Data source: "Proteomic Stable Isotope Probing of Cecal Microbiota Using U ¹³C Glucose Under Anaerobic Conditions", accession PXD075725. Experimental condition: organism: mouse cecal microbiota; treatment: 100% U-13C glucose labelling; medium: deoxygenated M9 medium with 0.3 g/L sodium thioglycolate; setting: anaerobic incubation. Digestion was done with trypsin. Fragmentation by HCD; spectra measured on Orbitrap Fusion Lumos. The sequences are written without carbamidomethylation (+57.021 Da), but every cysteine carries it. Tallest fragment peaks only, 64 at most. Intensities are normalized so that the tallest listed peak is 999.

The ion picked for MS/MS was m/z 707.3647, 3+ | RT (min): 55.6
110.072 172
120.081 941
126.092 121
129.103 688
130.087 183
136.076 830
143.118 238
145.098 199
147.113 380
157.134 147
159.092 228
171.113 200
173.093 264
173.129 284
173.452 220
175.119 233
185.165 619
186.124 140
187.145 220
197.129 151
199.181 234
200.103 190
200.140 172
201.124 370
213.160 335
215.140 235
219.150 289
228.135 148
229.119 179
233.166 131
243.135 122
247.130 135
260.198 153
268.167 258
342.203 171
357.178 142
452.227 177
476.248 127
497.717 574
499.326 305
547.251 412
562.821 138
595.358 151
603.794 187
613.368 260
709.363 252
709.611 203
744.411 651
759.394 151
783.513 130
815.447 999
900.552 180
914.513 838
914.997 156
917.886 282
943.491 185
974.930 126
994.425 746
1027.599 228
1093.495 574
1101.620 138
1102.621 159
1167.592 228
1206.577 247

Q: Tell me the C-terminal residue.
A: Lysine, written K.

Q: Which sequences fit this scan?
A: NVHTPGDSADVLVAMNPAALK
Confidence: 0.99
Also possible: none

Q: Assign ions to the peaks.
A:
| m/z | ion |
|---|---|
| 815.45 | y8 |
| 914.51 | y9 |
| 994.43 | b10 |
| 129.10 | y1-H2O |
| 744.41 | y7 |
| 1093.50 | b11 |
| 497.72 | b10^2+ |
| 547.25 | b11^2+ |
| 147.11 | y1 |
| 499.33 | y5 |
| 613.37 | y6 |
| 1206.58 | b12 |
| 1027.60 | y10 |
| 603.79 | b12^2+ |
| 130.09 | y1-NH3 |
| 452.23 | b4 |
| 110.07 | imm. H |
| 260.20 | y2 |
| 186.12 | a2 |